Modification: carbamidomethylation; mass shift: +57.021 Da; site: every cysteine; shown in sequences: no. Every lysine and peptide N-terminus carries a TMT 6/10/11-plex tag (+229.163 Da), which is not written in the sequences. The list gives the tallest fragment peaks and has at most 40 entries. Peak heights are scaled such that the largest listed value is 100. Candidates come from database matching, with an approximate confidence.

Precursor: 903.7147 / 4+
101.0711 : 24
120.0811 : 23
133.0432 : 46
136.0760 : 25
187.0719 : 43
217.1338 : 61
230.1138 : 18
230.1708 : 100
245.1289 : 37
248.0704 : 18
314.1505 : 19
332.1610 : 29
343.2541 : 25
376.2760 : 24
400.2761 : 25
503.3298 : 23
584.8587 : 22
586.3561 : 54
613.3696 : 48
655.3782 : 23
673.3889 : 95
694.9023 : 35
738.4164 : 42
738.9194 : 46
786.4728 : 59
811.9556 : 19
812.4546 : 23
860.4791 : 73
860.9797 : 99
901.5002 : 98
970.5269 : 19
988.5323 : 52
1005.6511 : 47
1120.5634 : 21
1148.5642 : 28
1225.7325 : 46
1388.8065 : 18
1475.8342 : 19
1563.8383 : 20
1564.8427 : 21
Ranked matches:
  IGWSLDSCSTQLGEEPFSYGYGGTGKK | firm, 99%
Precursor mass error: +2.1 ppm
Intensity explained: 97%
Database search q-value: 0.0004
Source protein: Heterogeneous nuclear ribonucleoprotein U-like protein 1 (Hnrnpul1, Q8VDM6)
Location: 285-311
Neutral mass: 3610.830 Da
Annotated peaks: 376.2760: y1 +K, 1005.6511: y6, 503.3298: y6²⁺, 584.8587: y7²⁺ +Y, 1225.7325: y8 +G, 613.3696: y8²⁺, 1388.8065: y9 +Y, 694.9023: y9²⁺, 1475.8342: y10 +S, 738.4164: y10²⁺, 811.9556: y11²⁺ +F, 860.4791: y12²⁺ +P, 343.2541: b1 +I, 400.2761: b2 +G, 586.3561: b3 +W, 673.3889: b4 +S, 786.4728: b5 +L, 901.5002: b6 +D, 988.5323: b7 +S, 1148.5642: b8 +C, 655.3782: b4-H2O, 970.5269: b7-H2O, 1120.5634: a8, 187.0719: int. GE, 217.1338: int. PF-CO, 230.1138: int. TQ, 245.1289: int. PF, 248.0704: int. SC, 314.1505: int. PFS-H2O, 332.1610: int. PFS, 101.0711: immonium Q, 120.0811: immonium F, 133.0432: immonium C(cam), 136.0760: immonium Y, 230.1708: whole tag, 738.9194: y10²⁺ isotope, 812.4546: y11²⁺ isotope, 860.9797: y12²⁺ isotope

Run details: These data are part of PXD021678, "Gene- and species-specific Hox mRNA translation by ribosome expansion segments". The sample analysed here came from Mus musculus. Experimental condition: strain: C3H/10T1/2; material: cell lysate; extract: 4xS1m aptamer RNA pulldown, RNase A eluate. Proteolytic enzyme: trypsin. The instrument was LTQ Orbitrap Elite, and the fragmentation method was HCD.